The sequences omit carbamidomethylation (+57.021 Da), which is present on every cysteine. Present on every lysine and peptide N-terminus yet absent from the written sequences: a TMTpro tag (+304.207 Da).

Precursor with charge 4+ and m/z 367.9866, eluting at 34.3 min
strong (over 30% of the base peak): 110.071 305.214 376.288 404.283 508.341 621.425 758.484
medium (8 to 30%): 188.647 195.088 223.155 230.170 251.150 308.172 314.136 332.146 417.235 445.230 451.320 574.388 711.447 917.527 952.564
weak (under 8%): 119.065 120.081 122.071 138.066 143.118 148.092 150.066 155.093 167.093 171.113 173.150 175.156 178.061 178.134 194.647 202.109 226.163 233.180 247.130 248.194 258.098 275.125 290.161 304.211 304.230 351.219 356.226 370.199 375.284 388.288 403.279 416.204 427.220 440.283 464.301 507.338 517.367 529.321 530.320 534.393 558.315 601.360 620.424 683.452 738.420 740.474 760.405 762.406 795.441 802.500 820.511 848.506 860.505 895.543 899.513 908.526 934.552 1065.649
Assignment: VLGHHLGK
ID confidence: 99%
Precursor mass error: +0.1 ppm
Backbone bonds with an ion: 7 of 7
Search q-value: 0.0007
Precursor neutral mass: 1467.917 Da
Cleavage: one end was not made by the enzyme
Fragment matches:
H immonium: 110.071
int. LG-CO: 143.118
int. GH-CO: 167.093
int. LG: 171.113
int. GH: 195.088
int. HL-CO: 223.155
y1^2: 226.163
int. HH-CO: 247.130
int. HL: 251.150
int. HH: 275.125
whole tag: 305.214
int. LGH: 308.172
int. GHH: 332.146
b4^2: 356.226
a1: 376.288
b1: 404.283
int. LGHH: 445.230
y1: 451.320
y2: 508.341
b2: 517.367
b3: 574.388
y3: 621.425
a4: 683.452
b4: 711.447
y4-H2O: 740.474
y4: 758.484
a5: 820.511
b5: 848.506
y5: 895.543
y6: 952.564
y7: 1065.649

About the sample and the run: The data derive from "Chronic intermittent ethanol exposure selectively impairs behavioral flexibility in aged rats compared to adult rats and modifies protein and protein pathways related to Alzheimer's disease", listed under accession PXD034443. Species: Rattus norvegicus. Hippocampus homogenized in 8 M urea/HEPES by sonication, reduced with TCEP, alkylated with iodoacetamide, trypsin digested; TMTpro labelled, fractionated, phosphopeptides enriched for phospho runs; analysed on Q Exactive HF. Sample details: material: hippocampus; time: young adult (8 weeks old at start); tmt mix: ethanol gavage and water gavage rats; fraction: 18. Proteins were digested with trypsin. MS/MS acquired on Q Exactive HF.